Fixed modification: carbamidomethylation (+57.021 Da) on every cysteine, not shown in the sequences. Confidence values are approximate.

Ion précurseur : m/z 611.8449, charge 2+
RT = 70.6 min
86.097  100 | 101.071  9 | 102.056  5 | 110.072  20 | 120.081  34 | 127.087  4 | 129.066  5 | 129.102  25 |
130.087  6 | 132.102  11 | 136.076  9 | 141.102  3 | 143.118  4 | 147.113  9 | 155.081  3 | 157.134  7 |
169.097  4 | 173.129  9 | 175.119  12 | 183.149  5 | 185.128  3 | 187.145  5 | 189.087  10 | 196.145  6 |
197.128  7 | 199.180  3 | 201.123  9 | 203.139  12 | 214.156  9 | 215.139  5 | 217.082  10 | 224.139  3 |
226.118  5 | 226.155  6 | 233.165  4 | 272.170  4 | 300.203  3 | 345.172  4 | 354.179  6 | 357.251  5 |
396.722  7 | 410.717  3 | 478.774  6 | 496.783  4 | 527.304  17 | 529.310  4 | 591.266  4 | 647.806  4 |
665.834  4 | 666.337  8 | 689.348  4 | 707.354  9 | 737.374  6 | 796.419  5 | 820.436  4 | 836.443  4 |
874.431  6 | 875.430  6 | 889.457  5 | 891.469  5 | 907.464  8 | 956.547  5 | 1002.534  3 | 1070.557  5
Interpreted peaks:
m/z 132.10: y1
m/z 203.14: y2
m/z 201.12: b2
m/z 907.46: b9
m/z 185.13: y2-H2O
m/z 889.46: b9-H2O
m/z 1002.53: b10-H2O
m/z 173.13: a2
m/z 86.10: immonium L/I
m/z 110.07: immonium H
Top candidate: LSPISHGNTIAL
Est. probability: 0.60
Competing matches: -

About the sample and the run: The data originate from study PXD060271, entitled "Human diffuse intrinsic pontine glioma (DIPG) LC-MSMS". Origin (species): Homo sapiens. Sample conditions: material: cells; extract: anti-Flag immunoprecipitation. Enzyme: trypsin. Spectra were acquired by HCD fragmentation; the instrument was Q Exactive HF.